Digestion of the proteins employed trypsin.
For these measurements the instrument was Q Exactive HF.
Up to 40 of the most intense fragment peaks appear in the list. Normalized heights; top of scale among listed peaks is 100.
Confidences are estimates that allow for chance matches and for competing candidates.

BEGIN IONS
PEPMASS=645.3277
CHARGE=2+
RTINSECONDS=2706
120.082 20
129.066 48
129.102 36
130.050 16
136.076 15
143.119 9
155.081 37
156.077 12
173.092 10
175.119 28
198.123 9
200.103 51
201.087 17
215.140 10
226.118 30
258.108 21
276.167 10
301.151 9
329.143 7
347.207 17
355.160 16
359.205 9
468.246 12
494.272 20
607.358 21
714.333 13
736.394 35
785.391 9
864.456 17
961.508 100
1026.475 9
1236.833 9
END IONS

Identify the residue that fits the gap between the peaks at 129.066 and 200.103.
The two peaks differ by 71.037; this matches alanine (A), residue mass 71.037.

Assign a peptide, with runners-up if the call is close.
AGAEPQELFATR
Confidence: 99%
Competing matches: n/a

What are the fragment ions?
175.119 is y1, 276.167 is y2, 347.207 is y3, 494.272 is y4, 607.358 is y5, 736.394 is y6, 864.456 is y7, 961.508 is y8, 129.066 is b2, 200.103 is b3, 329.143 is b4, 301.151 is a4, 155.081 is AT-H2O internal, 173.092 is AT internal, 198.123 is PQ-CO internal, 201.087 is AE internal, 226.118 is PQ internal, 258.108 is QE internal, 355.160 is EPQ internal, 468.246 is PQEL internal, 120.082 is imm(F)

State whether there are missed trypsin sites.
The peptide contains none.

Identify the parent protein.
Secreted glycosidase ARB_07629 (ALT_3040, A0AAN4T9A6, Aspergillus lentulus), residues 242 to 253 (shared; other genes: 1).

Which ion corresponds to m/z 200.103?
The peak at m/z 200.103 is b3: the first 3 residues (AGA), charge 1+.

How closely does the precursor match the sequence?
The calculated value is m/z 645.3279, and the resulting error is -0.2 ppm.